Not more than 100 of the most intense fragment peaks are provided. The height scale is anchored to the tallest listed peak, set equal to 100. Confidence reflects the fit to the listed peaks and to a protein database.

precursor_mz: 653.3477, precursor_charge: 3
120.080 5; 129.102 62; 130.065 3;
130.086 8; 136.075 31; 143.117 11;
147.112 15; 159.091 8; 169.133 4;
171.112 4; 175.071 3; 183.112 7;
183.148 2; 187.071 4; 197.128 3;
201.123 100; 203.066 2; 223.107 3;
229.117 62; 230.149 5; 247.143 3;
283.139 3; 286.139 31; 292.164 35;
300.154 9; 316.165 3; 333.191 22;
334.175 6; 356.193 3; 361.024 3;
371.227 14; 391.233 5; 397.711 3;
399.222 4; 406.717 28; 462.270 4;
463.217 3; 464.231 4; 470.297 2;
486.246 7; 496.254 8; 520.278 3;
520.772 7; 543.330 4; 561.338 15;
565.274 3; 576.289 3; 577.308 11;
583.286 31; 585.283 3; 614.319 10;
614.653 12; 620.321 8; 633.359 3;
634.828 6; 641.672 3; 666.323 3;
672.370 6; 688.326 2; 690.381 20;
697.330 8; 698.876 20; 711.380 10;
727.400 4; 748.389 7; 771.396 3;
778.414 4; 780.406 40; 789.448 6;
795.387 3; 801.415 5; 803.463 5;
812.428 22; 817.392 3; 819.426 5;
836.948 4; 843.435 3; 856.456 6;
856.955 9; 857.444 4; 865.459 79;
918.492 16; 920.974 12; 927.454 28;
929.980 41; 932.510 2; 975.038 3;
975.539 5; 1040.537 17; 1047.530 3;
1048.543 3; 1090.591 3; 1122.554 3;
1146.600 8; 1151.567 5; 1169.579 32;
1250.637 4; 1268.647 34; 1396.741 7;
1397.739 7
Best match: VEGIYKVEIDTKSYWK (confidence 65%); alternatively VEGLYKVELDTKSYWK (confidence 30%)
Matched peaks (top candidate): 129.10 = y1-H2O; 130.09 = y1-NH3; 136.08 = immonium Y; 143.12 = internal GI-CO; 147.11 = y1; 159.09 = immonium W; 171.11 = internal GI; 187.07 = internal EG; 201.12 = a2; 229.12 = b2; 230.15 = internal TK; 283.14 = y4-H2O^2; 286.14 = b3; 292.16 = internal YK; 300.15 = internal EGI; 316.17 = y2-NH3; 333.19 = y2; 334.18 = internal GIY; 356.19 = y5^2; 371.23 = a4; 391.23 = internal YKV; 397.71 = y6-H2O^2; 399.22 = b4; 406.72 = y6^2; 462.27 = internal GIYK; 463.22 = internal EGIY; 464.23 = y7^2; 470.30 = internal KVEI; 496.25 = y3; 520.28 = internal YKVE; 520.77 = y8^2; 565.27 = y4-H2O; 576.29 = y9-H2O^2; 577.31 = y14^3; 583.29 = y4; 620.32 = y15^3; 634.83 = y10^2; 672.37 = b6-H2O; 690.38 = b6; 698.88 = y11^2; 711.38 = y5; 771.40 = y12-H2O^2; 780.41 = y12^2; 789.45 = b7; 812.43 = y6; 836.95 = y13^2; 856.46 = y14-H2O^2; 856.96 = y14-H2O^2 13C; 865.46 = y14^2; 918.49 = b8; 920.97 = y15-H2O^2; 927.45 = y7; 929.98 = y15^2; 1040.54 = y8; 1146.60 = b10; 1151.57 = y9-H2O; 1169.58 = y9; 1250.64 = y10-H2O; 1268.65 = y10; 1396.74 = y11; 1397.74 = y11 13C

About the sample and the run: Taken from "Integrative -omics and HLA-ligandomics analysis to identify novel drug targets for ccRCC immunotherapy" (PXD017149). The sample comes from Homo sapiens. Which protease was used? None; the peptides were measured undigested. Setup: LTQ Orbitrap, HCD.